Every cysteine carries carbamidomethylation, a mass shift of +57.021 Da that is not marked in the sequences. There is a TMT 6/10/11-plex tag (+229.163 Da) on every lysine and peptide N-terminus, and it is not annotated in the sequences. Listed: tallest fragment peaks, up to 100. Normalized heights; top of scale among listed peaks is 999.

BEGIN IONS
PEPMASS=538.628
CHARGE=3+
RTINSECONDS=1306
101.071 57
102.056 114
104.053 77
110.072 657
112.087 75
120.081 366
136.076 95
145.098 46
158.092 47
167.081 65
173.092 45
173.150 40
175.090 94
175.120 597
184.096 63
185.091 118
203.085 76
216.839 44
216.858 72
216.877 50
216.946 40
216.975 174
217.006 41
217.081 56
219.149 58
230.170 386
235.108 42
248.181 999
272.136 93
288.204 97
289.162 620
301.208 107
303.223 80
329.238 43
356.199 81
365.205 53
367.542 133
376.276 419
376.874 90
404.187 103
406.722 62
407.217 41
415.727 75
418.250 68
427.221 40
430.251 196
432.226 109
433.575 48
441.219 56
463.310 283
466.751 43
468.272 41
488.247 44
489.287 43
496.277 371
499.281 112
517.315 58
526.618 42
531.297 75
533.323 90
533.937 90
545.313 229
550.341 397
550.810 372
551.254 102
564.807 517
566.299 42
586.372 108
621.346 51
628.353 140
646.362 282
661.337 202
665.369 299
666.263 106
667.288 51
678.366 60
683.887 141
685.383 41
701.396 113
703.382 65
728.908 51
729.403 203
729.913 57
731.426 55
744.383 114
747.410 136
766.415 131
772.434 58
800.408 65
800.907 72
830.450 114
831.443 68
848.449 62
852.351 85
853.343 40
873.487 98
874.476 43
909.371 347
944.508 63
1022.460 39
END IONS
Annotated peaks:
mz,ion
376.276,y(1)
550.341,y(3)
230.170,intact tag
665.369,y(4)
463.310,y(2)
646.362,b(4)
545.313,b(3)
729.403,b(5)-H2O
628.353,b(4)-H2O
747.410,b(5)
766.415,y(5)
830.450,b(6)-H2O
432.226,b(2)
848.449,b(6)
517.315,a(3)
Leading candidate: DSLTTTTDSSK
Reliability: 99%
Molecular formula: C61[13C]8H118N14[15N]2O27
Monoisotopic mass: 1612.8561 Da
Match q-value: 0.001
Protein match: Pericentriolar material 1 (Pcm1, A0A8I5ZUW5)
Organism: Rattus norvegicus
Measured neutral mass: 1612.862 Da
Order taken from the database: D1-S2

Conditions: The analysed material came from Rattus norvegicus. Conditions of this sample: material: adenohypophysis; multiplexed conditions: negative control and GnRH (gonadorelin) treated. The proteins had been digested by trypsin. The instrument in this experiment was Q Exactive HF; ions were fragmented by HCD.